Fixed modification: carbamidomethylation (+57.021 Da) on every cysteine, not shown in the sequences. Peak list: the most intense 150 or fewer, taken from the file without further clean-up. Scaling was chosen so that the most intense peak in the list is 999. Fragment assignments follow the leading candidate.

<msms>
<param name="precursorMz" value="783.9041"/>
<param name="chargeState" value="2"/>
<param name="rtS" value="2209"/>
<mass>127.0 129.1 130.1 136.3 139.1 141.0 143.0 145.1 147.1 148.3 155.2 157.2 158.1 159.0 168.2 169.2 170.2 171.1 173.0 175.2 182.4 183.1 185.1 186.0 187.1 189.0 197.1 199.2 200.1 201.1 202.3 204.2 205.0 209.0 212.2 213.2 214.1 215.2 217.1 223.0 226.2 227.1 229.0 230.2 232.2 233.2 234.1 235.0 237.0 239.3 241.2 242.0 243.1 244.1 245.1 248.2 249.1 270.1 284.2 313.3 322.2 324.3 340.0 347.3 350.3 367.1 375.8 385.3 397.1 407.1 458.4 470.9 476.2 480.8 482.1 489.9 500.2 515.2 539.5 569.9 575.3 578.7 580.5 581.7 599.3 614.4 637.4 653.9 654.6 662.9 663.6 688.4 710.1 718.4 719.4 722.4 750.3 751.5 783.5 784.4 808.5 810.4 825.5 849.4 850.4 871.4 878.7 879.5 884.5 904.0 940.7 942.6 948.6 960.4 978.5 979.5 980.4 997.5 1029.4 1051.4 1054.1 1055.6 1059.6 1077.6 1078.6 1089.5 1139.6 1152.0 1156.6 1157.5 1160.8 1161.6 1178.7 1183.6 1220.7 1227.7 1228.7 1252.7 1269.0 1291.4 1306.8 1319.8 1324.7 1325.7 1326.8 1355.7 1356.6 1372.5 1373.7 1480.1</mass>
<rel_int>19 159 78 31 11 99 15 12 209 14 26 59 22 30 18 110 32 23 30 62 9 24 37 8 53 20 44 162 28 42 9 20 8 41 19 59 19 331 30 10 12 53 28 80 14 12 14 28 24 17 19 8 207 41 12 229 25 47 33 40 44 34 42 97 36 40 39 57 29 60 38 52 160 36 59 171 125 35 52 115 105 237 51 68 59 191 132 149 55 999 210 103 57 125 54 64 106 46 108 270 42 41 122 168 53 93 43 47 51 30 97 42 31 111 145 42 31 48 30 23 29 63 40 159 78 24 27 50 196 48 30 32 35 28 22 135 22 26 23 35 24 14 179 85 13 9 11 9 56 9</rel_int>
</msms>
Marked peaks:
147.1,y1 +K
248.2,y2 +T
347.3,y3 +V
476.2,y4 +E
575.3,y5 +V
688.4,y6 +L
825.5,y7 +H
940.7,y8 +D
1055.6,y9 +D
1156.6,y10 +T
1227.7,y11 +A
614.4,y11(2+)
1324.7,y12 +P
662.9,y12(2+)
243.1,b2 +IE
879.5,b8
1220.7,b11 +LVE
129.1,y1-H2O
230.2,y2-H2O
458.4,y4-H2O
808.5,y7-NH3
1139.6,y10-NH3
569.9,y10-H2O(2+)
653.9,y12-H2O(2+)
718.4,y13-H2O(2+)
322.2,b3-H2O
215.2,a2
599.3,a6
1157.5,y10 13C
1228.7,y11 13C
1325.7,y12 13C
Proposed peptides: {"IEPATDDHLVEVTK": "99%"}
Mass error: -0.0 ppm
Share of listed intensity explained: 44%
Cleavages seen: 12 of 13
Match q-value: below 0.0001
Protein match: Pyridoxamine 5'-phosphate oxidase-related, FMN-binding protein (MSMEI_5565, I7FL29)
Location: 88-101
Organism: Mycolicibacterium smegmatis

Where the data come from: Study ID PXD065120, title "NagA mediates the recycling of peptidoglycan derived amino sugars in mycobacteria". organism=Mycolicibacterium smegmatis. Protease: trypsin. These spectra were measured on Orbitrap Fusion. Expect fragment mass errors of up to 0.5 m/z.